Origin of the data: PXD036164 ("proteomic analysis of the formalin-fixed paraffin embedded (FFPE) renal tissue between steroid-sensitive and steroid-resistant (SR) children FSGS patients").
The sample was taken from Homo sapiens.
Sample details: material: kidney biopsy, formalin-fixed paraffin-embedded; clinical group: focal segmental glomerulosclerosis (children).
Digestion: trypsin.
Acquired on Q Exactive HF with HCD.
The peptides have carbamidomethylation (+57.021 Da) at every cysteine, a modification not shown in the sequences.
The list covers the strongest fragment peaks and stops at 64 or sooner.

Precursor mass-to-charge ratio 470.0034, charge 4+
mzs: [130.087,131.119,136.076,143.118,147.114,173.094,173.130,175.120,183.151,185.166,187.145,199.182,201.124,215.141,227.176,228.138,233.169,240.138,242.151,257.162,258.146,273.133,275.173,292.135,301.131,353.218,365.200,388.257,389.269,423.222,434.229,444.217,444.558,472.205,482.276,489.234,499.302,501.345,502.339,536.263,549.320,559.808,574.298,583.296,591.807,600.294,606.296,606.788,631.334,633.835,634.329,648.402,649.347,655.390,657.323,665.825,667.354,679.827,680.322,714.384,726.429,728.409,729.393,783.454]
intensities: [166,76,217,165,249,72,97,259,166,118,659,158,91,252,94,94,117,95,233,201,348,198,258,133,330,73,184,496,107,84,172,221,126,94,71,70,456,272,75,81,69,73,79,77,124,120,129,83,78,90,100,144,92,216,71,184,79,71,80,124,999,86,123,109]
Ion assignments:
147.114,y1
275.173,y2
388.257,y3
501.345,y4
301.131,b2
600.294,b5
434.229,b8++
536.263,b10++
130.087,y1-NH3
257.162,y2-H2O
258.146,y2-NH3
292.135,b5-NH3++
680.322,b6-NH3
606.296,b12-H2O++
606.788,b12-NH3++
679.827,b13-H2O++
273.133,a2
136.076,immonium Y
Suggested sequence: HYGNKPIGM[Oxidation]GGTFIIQK, confident, 99%
Mods: oxidation on M9
Formula: C85H133N23O23S
Theoretical neutral mass: 1875.9665 Da
Precursor mass error: +9.6 ppm
Intensity explained: 33%
Bond coverage: 8 of 16
Organism: Homo sapiens
Residues the ladder does not order: H1-Y2, G3-K5, P6-G8, M9-G10, G11-F13